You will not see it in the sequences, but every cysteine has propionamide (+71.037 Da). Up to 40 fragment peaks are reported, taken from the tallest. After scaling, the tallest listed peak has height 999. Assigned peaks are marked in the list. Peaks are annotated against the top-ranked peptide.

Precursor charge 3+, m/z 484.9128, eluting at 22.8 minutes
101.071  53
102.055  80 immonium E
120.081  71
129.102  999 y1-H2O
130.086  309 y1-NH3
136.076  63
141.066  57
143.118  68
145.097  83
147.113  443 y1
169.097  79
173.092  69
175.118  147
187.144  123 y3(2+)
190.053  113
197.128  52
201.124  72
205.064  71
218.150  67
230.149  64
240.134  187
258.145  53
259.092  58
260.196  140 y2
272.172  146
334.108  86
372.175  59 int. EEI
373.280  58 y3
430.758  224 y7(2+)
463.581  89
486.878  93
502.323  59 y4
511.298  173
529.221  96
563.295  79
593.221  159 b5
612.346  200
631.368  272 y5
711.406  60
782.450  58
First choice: M[Dioxidation]GEKDTKEEILK (highly likely, 85%)
Modified residues: dioxidation on M1
Calculated mass: 1451.7178 Da
Intensity explained: 54%
Bonds covered: 6 of 11
Protein: EF-hand domain-containing protein (PANT1444_LOCUS20961, A0A7S0I581)
Position in protein: 97-108
Stretches of unproven order: M1-D5, T6-K7

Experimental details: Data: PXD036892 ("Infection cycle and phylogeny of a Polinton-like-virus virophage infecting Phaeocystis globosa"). The study isolates and characterises a virophage (PgVV-14T) that co-infects the alga Phaeocystis globosa together with the giant virus PgV-14T. Proteomics was done on purified viral particles, a virophage-only lysate, and infected versus control cells at early, middle and late infection (4, 6 and 8 h). Conditions of this sample: method: Q Exactive HF. Peptides were generated by digestion with trypsin. Fragmentation was done with HCD.